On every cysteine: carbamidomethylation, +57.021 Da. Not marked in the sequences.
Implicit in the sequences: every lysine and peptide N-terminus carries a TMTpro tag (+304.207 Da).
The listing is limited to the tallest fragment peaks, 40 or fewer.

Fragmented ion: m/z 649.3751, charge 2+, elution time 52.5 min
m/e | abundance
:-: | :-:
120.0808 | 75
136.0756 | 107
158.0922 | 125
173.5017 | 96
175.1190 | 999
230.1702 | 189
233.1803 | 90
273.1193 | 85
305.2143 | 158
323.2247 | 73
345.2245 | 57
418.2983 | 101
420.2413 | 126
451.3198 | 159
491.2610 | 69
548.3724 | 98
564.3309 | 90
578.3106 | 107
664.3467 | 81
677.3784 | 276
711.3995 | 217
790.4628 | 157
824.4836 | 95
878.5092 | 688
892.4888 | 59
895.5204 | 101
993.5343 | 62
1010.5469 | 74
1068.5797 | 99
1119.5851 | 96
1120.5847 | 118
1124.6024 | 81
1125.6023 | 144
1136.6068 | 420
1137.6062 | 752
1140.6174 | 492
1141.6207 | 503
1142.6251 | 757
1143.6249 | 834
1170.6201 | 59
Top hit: TGTFIAIDR
ID confidence: very likely
Alternatives: TGTFIALDR [long shot]
Molecular formula: C52[13C]7H97N13[15N]2O17
Backbone bonds with an ion: 6 of 8
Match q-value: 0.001
Precursor neutral mass: 1296.736 Da
Order taken from the database: G2-T3, I7-D8
Peak labels under the best match:
* 175.1190 = y(1)
* 892.4888 = y(8)
* 564.3309 = b(3)
* 711.3995 = b(4)
* 824.4836 = b(5)
* 895.5204 = b(6)
* 158.0922 = y(1)-NH3
* 273.1193 = y(2)-NH3
* 120.0808 = imm F
* 305.2143 = intact tag

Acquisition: Sampled organism(s): Rattus norvegicus. The sample was digested using trypsin. How were the spectra acquired? On Orbitrap Fusion, using HCD.